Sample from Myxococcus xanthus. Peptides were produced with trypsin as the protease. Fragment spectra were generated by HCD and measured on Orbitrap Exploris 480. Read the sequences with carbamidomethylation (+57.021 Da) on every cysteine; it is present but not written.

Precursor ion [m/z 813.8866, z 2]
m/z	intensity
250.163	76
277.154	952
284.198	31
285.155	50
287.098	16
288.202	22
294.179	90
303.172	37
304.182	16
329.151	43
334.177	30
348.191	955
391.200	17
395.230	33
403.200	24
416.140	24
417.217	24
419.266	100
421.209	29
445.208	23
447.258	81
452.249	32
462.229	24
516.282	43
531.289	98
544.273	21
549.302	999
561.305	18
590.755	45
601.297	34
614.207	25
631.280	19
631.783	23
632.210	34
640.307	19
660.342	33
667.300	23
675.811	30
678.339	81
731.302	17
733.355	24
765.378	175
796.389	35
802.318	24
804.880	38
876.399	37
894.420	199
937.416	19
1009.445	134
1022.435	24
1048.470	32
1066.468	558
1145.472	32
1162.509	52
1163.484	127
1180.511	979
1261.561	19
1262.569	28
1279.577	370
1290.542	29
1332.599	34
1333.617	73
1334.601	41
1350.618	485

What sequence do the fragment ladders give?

Precursor m/z 813.8866, charge 2+, neutral mass 1625.759 Da.

y fragments, read from the C-terminus, starting with one water and one proton (19.018):
y2 294.179: +275.161 = a gap that may be F + K (this step gives no order)
y3 395.230: +101.051 = T
y4 452.249: +57.019 = G
y5 549.302: +97.053 = P
y6 678.339: +129.037 = E
y7 765.378: +87.039 = S
y8 894.420: +129.042 = E
y9 1009.445: +115.025 = D
y10 1066.468: +57.023 = G
y11 1180.511: +114.043 = N
y12 1279.577: +99.066 = V
y13 1350.618: +71.041 = A
Last y -> MH+ (whole peptide): 276.15 = a gap that may be L/I + Y (this step gives no order)

b ions in order from the N-terminus, measured from a proton (1.007):
b2 277.154: +276.147 = a gap that may be L/I + Y (this step gives no order)
b3 348.191: +71.037 = A
b4 447.258: +99.067 = V
b5 561.305: +114.047 = N
b7 733.355: +172.050 = a gap that may be D + G (this step gives no order)

That gives <gap 276.147>AVNGDESEPGT<gap 275.161>; these steps do not settle the rest.

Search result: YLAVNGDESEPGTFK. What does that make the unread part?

276.147 = YL (calculated 276.147)
275.161 = FK (calculated 275.163)
The whole peptide comes to 1625.757 Da, against 1625.759 measured.

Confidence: confident
What each peak is:
277.154  b2
284.198  int LAV
285.155  int AVN
287.098  int NGD
294.179  y2
348.191  b3
395.230  y3
403.200  int PGTF
416.140  int NGDE
419.266  a4
447.258  b4
452.249  y4
531.289  y5-H2O
544.273  b5-NH3
549.302  y5
561.305  b5
590.755  y11++
601.297  b6-NH3
631.783  y12-NH3++
667.300  y13-NH3++
675.811  y13++
678.339  y6
733.355  b7
765.378  y7
804.880  precursor-H2O++
894.420  y8
1009.445  y9
1066.468  y10
1162.509  y11-H2O
1163.484  y11-NH3
1180.511  y11
1261.561  y12-H2O
1262.569  y12-H2O iso1
1279.577  y12
1332.599  y13-H2O
1350.618  y13